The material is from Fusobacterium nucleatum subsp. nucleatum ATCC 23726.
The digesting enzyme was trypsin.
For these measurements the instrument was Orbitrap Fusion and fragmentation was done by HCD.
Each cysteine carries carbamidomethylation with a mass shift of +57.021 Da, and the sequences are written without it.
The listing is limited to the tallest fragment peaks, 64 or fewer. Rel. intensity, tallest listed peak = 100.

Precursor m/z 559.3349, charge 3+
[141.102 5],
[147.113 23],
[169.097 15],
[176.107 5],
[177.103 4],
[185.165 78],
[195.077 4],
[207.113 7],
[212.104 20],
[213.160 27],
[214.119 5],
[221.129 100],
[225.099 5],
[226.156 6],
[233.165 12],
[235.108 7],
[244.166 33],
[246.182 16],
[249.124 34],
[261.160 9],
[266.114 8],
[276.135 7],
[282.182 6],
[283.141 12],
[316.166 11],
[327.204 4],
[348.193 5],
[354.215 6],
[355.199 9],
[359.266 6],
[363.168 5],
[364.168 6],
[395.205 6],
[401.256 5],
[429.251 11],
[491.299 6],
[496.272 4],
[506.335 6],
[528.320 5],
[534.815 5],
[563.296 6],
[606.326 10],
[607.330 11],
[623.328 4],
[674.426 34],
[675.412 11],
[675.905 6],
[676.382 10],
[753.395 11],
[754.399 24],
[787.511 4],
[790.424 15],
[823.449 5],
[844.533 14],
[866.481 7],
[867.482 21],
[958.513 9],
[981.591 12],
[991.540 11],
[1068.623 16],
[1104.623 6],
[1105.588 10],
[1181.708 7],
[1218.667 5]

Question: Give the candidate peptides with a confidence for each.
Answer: LVNPALSHGLPAFLVK
Confidence: confident, 99%

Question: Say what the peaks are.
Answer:
y1 147.113
a2 185.165
b2 213.160
y2 246.182
int. PAL 282.182
int. NPA 283.141
int. PAF 316.166
b3 327.204
y3 359.266
int. LSHG 395.205
int. LPAF 429.251
y9^2 491.299
y4 506.335
int. PAFLV 528.320
y10^2 534.815
int. PALSHG 563.296
y6 674.426
y7 787.511
y8 844.533
y9 981.591
y10 1068.623
y11 1181.708